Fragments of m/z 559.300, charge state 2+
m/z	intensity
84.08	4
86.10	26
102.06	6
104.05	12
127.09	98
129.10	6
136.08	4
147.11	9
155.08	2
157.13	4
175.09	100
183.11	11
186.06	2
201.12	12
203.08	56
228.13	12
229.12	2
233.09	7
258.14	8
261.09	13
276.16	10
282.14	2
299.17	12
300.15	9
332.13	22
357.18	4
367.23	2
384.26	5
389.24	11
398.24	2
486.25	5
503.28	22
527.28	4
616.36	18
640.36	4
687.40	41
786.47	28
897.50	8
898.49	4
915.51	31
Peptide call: AMEVALNLEK - 0.99
PTMs: none | Molecular formula: C48H84N12O16S | Neutral mass: 1116.585 Da | Order taken from the database: A1-M2
Matched peaks:
84.08	4	imm(K-NH3)
86.10	26	imm(L/I)
102.06	6	imm(E)
104.05	12	imm(M)
127.09	98	?
129.10	6	y1-H2O
136.08	4	?
147.11	9	y1
155.08	2	?
157.13	4	?
175.09	100	a2
183.11	11	?
186.06	2	?
201.12	12	int EV-CO
203.08	56	b2
228.13	12	int LN
229.12	2	int EV
233.09	7	int ME-CO
258.14	8	y2-H2O
261.09	13	int ME
276.16	10	y2
282.14	2	int EVA-H2O
299.17	12	int ALN
300.15	9	int EVA
332.13	22	b3
357.18	4	int NLE
367.23	2	?
384.26	5	?
389.24	11	y3
398.24	2	int VALN
486.25	5	y4-NH3
503.28	22	y4
527.28	4	?
616.36	18	y5
640.36	4	?
687.40	41	y6
786.47	28	y7
897.50	8	y8-H2O
898.49	4	?
915.51	31	y8

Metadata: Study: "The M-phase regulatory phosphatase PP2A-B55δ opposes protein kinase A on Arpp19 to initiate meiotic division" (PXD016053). This sample is of Xenopus laevis origin. The peptides result from digestion with trypsin. These spectra were measured on Q Exactive Plus.